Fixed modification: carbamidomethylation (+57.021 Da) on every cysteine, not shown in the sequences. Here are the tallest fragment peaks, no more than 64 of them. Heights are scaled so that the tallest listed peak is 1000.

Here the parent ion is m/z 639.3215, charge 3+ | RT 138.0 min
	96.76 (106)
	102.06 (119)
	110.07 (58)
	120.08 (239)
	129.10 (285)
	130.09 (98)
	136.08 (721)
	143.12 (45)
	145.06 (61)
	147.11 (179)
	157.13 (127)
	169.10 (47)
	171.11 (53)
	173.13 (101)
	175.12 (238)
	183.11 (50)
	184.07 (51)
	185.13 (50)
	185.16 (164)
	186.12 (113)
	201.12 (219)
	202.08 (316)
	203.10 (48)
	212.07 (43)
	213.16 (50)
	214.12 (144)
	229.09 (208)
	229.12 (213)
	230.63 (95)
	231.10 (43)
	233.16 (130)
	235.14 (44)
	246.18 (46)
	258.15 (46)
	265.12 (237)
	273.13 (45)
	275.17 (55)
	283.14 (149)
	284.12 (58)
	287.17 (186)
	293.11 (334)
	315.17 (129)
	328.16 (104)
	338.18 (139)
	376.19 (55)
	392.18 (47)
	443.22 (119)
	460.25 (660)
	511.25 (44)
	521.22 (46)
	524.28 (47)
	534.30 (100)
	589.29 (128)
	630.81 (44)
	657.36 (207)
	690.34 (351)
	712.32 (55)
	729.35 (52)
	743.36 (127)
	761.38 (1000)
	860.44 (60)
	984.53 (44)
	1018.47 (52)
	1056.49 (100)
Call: SGGLSNNVVNNVATEPTSR
Posterior probability: 99%
Modified residues: none
Theoretical neutral mass: 1914.9395 Da
Mass error: +1.6 ppm
Bond coverage: 10 of 18
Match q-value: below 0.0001
Protein: Sec16 Sec23-binding domain-containing protein (TRIADDRAFT_64202, B3S631)
Measured neutral mass: 1914.943 Da
Order taken from the database: S1-G2, S5-V8, V9-N11, P16-S18
Assignments:
	96.76 (106) "n/a"
	102.06 (119) "Imm-E"
	110.07 (58) "n/a"
	120.08 (239) "n/a"
	129.10 (285) "n/a"
	130.09 (98) "n/a"
	136.08 (721) "n/a"
	143.12 (45) "n/a"
	145.06 (61) "b(2)"
	147.11 (179) "n/a"
	157.13 (127) "n/a"
	169.10 (47) "n/a"
	171.11 (53) "n/a"
	173.13 (101) "n/a"
	175.12 (238) "y(1)"
	183.11 (50) "n/a"
	184.07 (51) "b(3)-H2O"
	185.13 (50) "n/a"
	185.16 (164) "n/a"
	186.12 (113) "n/a"
	201.12 (219) "n/a"
	202.08 (316) "b(3)"
	203.10 (48) "n/a"
	212.07 (43) "n/a"
	213.16 (50) "n/a"
	214.12 (144) "n/a"
	229.09 (208) "n/a"
	229.12 (213) "n/a"
	230.63 (95) "y(4)^2+"
	231.10 (43) "n/a"
	233.16 (130) "n/a"
	235.14 (44) "n/a"
	246.18 (46) "n/a"
	258.15 (46) "internal GLS"
	265.12 (237) "n/a"
	273.13 (45) "n/a"
	275.17 (55) "n/a"
	283.14 (149) "n/a"
	284.12 (58) "n/a"
	287.17 (186) "a(4)"
	293.11 (334) "n/a"
	315.17 (129) "b(4)"
	328.16 (104) "internal NNV"
	338.18 (139) "n/a"
	376.19 (55) "n/a"
	392.18 (47) "n/a"
	443.22 (119) "y(4)-NH3"
	460.25 (660) "y(4)"
	511.25 (44) "n/a"
	521.22 (46) "n/a"
	524.28 (47) "n/a"
	534.30 (100) "n/a"
	589.29 (128) "y(5)"
	630.81 (44) "n/a"
	657.36 (207) "n/a"
	690.34 (351) "y(6)"
	712.32 (55) "b(8)-NH3"
	729.35 (52) "b(8)"
	743.36 (127) "y(7)-H2O"
	761.38 (1000) "y(7)"
	860.44 (60) "y(8)"
	984.53 (44) "n/a"
	1018.47 (52) "n/a"
	1056.49 (100) "n/a"

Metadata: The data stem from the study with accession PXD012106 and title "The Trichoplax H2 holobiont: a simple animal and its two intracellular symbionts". Sample organism: Trichoplax sp. H2. Proteins were proteolysed with trypsin. Run on Q Exactive, fragmented with HCD.